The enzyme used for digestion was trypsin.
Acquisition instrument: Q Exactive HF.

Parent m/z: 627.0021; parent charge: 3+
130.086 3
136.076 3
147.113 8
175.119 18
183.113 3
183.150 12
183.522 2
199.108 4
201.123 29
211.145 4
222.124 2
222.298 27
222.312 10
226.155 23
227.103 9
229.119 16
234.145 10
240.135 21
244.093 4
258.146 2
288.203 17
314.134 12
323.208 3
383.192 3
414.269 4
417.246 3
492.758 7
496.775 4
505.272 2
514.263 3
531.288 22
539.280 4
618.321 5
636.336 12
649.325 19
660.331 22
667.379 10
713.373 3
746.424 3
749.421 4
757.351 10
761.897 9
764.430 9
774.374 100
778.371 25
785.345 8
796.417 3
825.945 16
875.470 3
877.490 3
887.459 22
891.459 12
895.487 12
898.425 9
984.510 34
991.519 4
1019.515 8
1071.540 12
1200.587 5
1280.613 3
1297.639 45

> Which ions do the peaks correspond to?
y1 +R (175.119); y2 +I (288.203); y3 +E (417.246); y4 +N (531.288); y5 +E (660.331); y6 +N (774.374); y7 +I (887.459); y8 +P (984.510); y8++ (492.758); y9 +S (1071.540); y10 +E (1200.587); y11 +P (1297.639); y11++ (649.325); y12++ +K (713.373); y13++ +P (761.897); y14++ +K (825.945); b2 +VE (229.119); b8 (895.487); b9++ +P (496.775); y4-NH3 (514.263); y6-NH3 (757.351); y11-NH3 (1280.613); a2 (201.123); int(PI-CO) (183.150); int(PE-CO) (199.108); int(PI) (211.145); int(KP) (226.155); int(PE) (227.103); int(EK-H2O) (240.135); int(NE) (244.093); int(EK) (258.146); int(PES) (314.134); int(PKP) (323.208); int(PKPES) (539.280); int(PKPESP) (636.336)

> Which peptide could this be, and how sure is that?
1. VEKPKPESPINENEIR, probability 0.99

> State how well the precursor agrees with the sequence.
Since the calculated m/z is 627.0022, the error works out to -0.1 ppm.

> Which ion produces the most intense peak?
The peak at m/z 774.374 belongs to y6, i.e. the last 6 residues (NENEIR), charge 1+.

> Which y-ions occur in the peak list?
y1, y2, y3, y4, y5, y6, y7, y8, y9, y10, y11, y12, y13 and y14.